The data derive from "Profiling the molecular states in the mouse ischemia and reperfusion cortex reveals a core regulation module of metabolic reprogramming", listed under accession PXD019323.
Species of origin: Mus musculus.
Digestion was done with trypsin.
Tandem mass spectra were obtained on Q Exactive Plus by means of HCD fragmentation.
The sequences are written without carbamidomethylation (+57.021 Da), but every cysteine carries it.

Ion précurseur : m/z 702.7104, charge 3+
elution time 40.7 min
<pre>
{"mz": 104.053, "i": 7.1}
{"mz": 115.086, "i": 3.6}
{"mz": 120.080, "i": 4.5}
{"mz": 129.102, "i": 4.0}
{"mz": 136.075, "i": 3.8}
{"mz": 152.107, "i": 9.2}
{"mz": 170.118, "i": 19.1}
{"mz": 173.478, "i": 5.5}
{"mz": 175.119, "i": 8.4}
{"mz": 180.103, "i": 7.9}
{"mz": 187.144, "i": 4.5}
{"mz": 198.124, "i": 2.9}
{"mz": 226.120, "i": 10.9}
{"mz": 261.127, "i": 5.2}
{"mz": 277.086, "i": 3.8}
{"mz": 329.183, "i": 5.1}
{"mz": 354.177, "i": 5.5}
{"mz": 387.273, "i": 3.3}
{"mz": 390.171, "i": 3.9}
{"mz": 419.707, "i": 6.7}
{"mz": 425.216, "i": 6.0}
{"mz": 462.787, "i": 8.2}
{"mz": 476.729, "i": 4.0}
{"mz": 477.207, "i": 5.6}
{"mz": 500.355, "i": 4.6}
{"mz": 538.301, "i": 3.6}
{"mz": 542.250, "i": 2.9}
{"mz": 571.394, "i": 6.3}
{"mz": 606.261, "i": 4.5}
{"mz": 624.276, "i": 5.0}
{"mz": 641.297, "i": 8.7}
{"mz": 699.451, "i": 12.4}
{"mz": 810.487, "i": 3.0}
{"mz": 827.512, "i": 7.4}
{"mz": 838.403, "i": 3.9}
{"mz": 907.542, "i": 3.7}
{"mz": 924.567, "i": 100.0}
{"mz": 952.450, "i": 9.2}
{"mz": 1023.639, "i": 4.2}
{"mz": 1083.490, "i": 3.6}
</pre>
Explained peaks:
y1 +R: 175.119
y3 +VI: 387.273
y4 +L: 500.355
y5 +A: 571.394
y6 +Q: 699.451
y7 +Q: 827.512
y8 +P: 924.567
y8²⁺: 462.787
y9 +V: 1023.639
b2 +IM[Oxidation]: 261.127
b3 +E: 390.171
b4 +S: 477.207
b5 +F: 624.276
b6 +K[hydroxyisobutyryl]: 838.403
b6²⁺: 419.707
b7 +N: 952.450
b7²⁺: 476.729
b8 +M: 1083.490
b8²⁺: 542.250
y7-NH3: 810.487
y8-NH3: 907.542
b5-H2O: 606.261
internal PQ-CO: 198.124
internal PQ: 226.120
internal M[Oxidation]E: 277.086
internal K[hydroxyisobutyryl]N: 329.183
internal PQQ: 354.177
internal PQQA: 425.216
internal PQQAL: 538.301
imm(M): 104.053
imm(F): 120.080
ID: IM[Oxidation]ESFK[hydroxyisobutyryl]NMVPQQALVIR (90%)
Mods: oxidation on M2 and hydroxyisobutyrylation on K6
Monoisotopic mass: 2105.1013 Da
Explained intensity: 80%
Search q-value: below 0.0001
Measured neutral mass: 2105.109 Da
Residues the ladder does not order: I1-M2, V15-I16